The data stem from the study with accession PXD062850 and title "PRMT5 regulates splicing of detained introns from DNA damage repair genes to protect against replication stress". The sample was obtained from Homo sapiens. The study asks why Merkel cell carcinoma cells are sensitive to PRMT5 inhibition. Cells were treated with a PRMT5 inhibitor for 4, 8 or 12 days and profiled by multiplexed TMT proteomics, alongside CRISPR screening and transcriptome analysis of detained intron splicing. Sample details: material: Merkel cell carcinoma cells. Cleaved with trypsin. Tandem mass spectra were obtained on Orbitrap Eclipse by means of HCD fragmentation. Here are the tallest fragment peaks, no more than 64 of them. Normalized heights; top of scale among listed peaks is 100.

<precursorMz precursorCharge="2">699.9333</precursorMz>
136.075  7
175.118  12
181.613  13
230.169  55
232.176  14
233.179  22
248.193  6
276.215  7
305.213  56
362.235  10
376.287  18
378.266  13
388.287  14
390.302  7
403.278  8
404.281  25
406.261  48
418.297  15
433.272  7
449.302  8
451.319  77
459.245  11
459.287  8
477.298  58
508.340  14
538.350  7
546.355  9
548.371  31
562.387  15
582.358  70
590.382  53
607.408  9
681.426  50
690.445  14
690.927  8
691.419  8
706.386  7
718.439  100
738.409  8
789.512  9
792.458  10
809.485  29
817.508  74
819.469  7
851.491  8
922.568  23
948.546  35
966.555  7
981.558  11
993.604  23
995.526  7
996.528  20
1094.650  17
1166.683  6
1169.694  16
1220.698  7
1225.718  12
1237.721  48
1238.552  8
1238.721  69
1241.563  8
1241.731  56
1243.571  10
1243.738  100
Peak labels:
305.213  cleaved tag
378.266  a1
406.261  b1
449.302  a2
451.319  y1
459.287  b2-H2O
477.298  b2
562.387  a3
582.358  y2
590.382  b3
681.426  y3
690.445  a4
690.927  precursor-H2O++
691.419  precursor-NH3++
718.439  b4
789.512  a5
792.458  y4-NH3
809.485  y4
817.508  b5
922.568  y5
948.546  b6
993.604  y6
What it could be:
1. (tmtpro)-TALQVMK(tmtpro): firm, 99%
Intensity explained: 51%
Taxon: Homo sapiens
Neutral mass: 1397.852 Da
Residues whose order the peaks leave open: none